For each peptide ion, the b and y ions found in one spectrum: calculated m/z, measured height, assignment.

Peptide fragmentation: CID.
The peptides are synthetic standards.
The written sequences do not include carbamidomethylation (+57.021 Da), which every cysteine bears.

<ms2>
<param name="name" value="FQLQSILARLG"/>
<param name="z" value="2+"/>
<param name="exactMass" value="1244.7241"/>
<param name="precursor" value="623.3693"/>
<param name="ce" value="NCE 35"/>
<Mz>189.123 276.134 345.224 389.218 416.262 429.264 485.806 517.277 529.346 549.835 585.853 604.309 642.430 717.393 729.462 830.477 857.520 901.514 970.604 1057.615</Mz>
<RelativeIntensity>0.02 0.17 0.20 0.06 0.18 0.03 0.04 0.11 1.00 0.09 0.90 0.12 0.09 0.08 0.19 0.08 0.19 0.08 0.35 0.12</RelativeIntensity>
<ion>"y2" "b2" "y3" "b3" "y4" "y8 2+" "y9 2+" "b4" "y5" "y10 2+" "b10 2+" "b5" "y6" "b6" "y7" "b7" "y8" "b8" "y9" "b9"</ion>
</ms2>

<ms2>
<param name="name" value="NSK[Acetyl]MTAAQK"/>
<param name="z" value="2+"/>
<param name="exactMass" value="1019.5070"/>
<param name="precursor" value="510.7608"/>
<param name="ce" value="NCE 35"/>
<Mz>147.113 202.082 275.171 302.642 338.160 346.208 372.188 373.679 410.223 417.246 437.708 453.739 518.293 604.276 649.334 675.313 746.350 819.439 874.409 906.471</Mz>
<RelativeIntensity>0.04 0.07 0.08 0.01 0.02 0.22 0.67 0.01 0.34 0.28 0.04 0.48 0.43 0.08 1.00 0.06 0.12 0.44 0.18 0.02</RelativeIntensity>
<ion>"y1" "b2" "y2" "b5 2+" "b6 2+" "y3" "b3" "b7 2+" "y7 2+" "y4" "b8 2+" "y8 2+" "y5" "b5" "y6" "b6" "b7" "y7" "b8" "y8"</ion>
</ms2>

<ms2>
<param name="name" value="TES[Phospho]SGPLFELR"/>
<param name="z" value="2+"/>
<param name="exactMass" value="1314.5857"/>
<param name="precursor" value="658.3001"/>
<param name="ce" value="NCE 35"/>
<Mz>231.098 288.203 339.203 387.729 398.096 416.240 417.246 459.756 485.128 542.149 543.255 564.314 607.776 639.202 677.398 752.286 774.451 831.472 899.355 918.504 1028.397 1085.503 1141.481</Mz>
<RelativeIntensity>0.15 0.24 0.02 0.17 0.05 0.03 0.31 0.01 0.09 0.05 0.05 1.00 0.06 0.06 0.02 0.04 0.24 0.19 0.04 0.08 0.03 0.27 0.04</RelativeIntensity>
<ion>"b2" "y2" "y5 2+" "y6 2+" "b3" "y7 2+" "y3" "y8 2+" "b4" "b5" "y9 2+" "y4" "y10 2+" "b6" "y5" "b7" "y6" "y7" "b8" "y8" "b9" "y9" "b10"</ion>
</ms2>

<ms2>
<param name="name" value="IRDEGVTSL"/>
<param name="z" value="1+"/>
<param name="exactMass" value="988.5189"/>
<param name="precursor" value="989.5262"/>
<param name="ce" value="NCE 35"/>
<Mz>385.219 514.262 571.283 670.352 771.400 858.432 876.442</Mz>
<RelativeIntensity>0.15 0.30 0.03 0.04 0.05 0.11 1.00</RelativeIntensity>
<ion>"b3" "b4" "b5" "b6" "b7" "b8" "y8"</ion>
</ms2>

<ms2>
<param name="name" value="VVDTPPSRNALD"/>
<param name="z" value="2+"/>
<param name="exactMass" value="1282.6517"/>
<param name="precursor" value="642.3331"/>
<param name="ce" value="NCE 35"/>
<Mz>199.144 247.129 314.171 415.219 426.732 432.209 435.227 483.754 485.751 512.271 519.272 543.265 575.814 588.310 592.799 609.324 675.342 696.356 772.395 852.457 869.448 966.500 970.495 1037.537 1085.522</Mz>
<RelativeIntensity>0.06 0.06 0.08 0.30 0.01 0.01 0.28 0.04 0.11 0.07 0.45 0.12 1.00 0.06 0.05 0.04 0.03 0.04 0.08 0.04 0.80 0.02 0.11 0.28 0.22</RelativeIntensity>
<ion>"b2" "y2" "b3" "b4" "b8 2+" "y4" "y8 2+" "b9 2+" "y9 2+" "b5" "b10 2+" "y10 2+" "b11 2+" "y5" "y11 2+" "b6" "y6" "b7" "y7" "b8" "y8" "b9" "y9" "b10" "y10"</ion>
</ms2>

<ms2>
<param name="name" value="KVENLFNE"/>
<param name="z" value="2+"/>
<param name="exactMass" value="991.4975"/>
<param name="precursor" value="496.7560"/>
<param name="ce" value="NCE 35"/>
<Mz>228.171 262.103 357.213 366.208 409.172 423.229 471.256 522.256 584.340 636.299 731.409 765.341 845.452 864.410</Mz>
<RelativeIntensity>0.30 0.01 0.10 0.02 0.11 0.02 0.06 0.05 0.06 0.24 0.01 1.00 0.03 0.02</RelativeIntensity>
<ion>"b2" "y2" "b3" "b6 2+" "y3" "b7 2+" "b4" "y4" "b5" "y5" "b6" "y6" "b7" "y7"</ion>
</ms2>

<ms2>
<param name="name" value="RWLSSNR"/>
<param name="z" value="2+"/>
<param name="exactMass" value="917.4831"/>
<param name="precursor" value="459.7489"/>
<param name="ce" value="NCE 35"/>
<Mz>175.119 232.117 272.156 288.659 289.162 315.672 343.188 372.693 376.194 381.698 463.226 543.304 576.310 630.336 744.379 762.389</Mz>
<RelativeIntensity>0.47 0.02 0.13 0.05 0.11 0.05 0.16 0.08 0.25 0.10 0.05 0.23 0.39 0.23 0.55 1.00</RelativeIntensity>
<ion>"y1" "y4 2+" "b4 2+" "y5 2+" "y2" "b5 2+" "b2" "b6 2+" "y3" "y6 2+" "y4" "b4" "y5" "b5" "b6" "y6"</ion>
</ms2>

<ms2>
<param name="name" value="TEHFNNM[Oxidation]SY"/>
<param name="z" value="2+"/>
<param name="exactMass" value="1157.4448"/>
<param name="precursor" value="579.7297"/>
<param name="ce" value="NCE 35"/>
<Mz>182.081 231.098 269.113 368.156 416.149 445.677 464.685 489.193 515.225 530.192 629.268 644.234 743.311 791.303 890.346 928.362 977.378</Mz>
<RelativeIntensity>0.24 0.06 0.66 0.12 0.20 0.18 0.04 0.74 0.46 0.42 0.34 0.12 0.26 0.12 1.00 0.10 0.54</RelativeIntensity>
<ion>"y1" "b2" "y2" "b3" "y3" "b7 2+" "y7 2+" "b8 2+" "b4" "y4" "b5" "y5" "b6" "y6" "b7" "y7" "b8"</ion>
</ms2>